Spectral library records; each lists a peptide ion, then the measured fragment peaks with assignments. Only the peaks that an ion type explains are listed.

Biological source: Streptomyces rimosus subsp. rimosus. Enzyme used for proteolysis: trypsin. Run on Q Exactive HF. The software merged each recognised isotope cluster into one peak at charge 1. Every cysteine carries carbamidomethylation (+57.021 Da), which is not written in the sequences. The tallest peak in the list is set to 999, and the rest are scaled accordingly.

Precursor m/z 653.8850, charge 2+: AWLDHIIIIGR
x: 1235.734 | intensity: 158 | annotation: y(10)
x: 1049.652 | intensity: 802 | annotation: y(9)
x: 936.565 | intensity: 721 | annotation: y(8)
x: 849.461 | intensity: 104 | annotation: b(7)
x: 821.540 | intensity: 999 | annotation: y(7)
x: 736.377 | intensity: 165 | annotation: b(6)
x: 684.478 | intensity: 729 | annotation: y(6)
x: 623.293 | intensity: 205 | annotation: b(5)
x: 595.300 | intensity: 159 | annotation: a(5)
x: 571.395 | intensity: 941 | annotation: y(5)
x: 479.260 | intensity: 112 | annotation: LDHI internal
x: 468.785 | intensity: 100 | annotation: y(8)^2+
x: 458.310 | intensity: 295 | annotation: y(4)
x: 366.179 | intensity: 313 | annotation: LDH internal
x: 345.226 | intensity: 226 | annotation: y(3)
x: 258.125 | intensity: 865 | annotation: b(2)
x: 253.093 | intensity: 192 | annotation: DH internal
x: 251.151 | intensity: 145 | annotation: HI internal
x: 232.141 | intensity: 167 | annotation: y(2)
x: 230.130 | intensity: 375 | annotation: a(2)
x: 229.118 | intensity: 150 | annotation: LD internal
x: 227.176 | intensity: 139 | annotation: II internal
x: 223.156 | intensity: 106 | annotation: HI-28 internal
x: 201.124 | intensity: 159 | annotation: LD-28 internal
x: 199.181 | intensity: 170 | annotation: II-28 internal
x: 175.119 | intensity: 530 | annotation: y(1)
x: 171.113 | intensity: 102 | annotation: IG internal
x: 159.092 | intensity: 340 | annotation: imm(W)
x: 158.093 | intensity: 101 | annotation: y(1)-17
x: 143.118 | intensity: 104 | annotation: IG-28 internal
x: 110.072 | intensity: 753 | annotation: imm(H)
Match confidence: 99%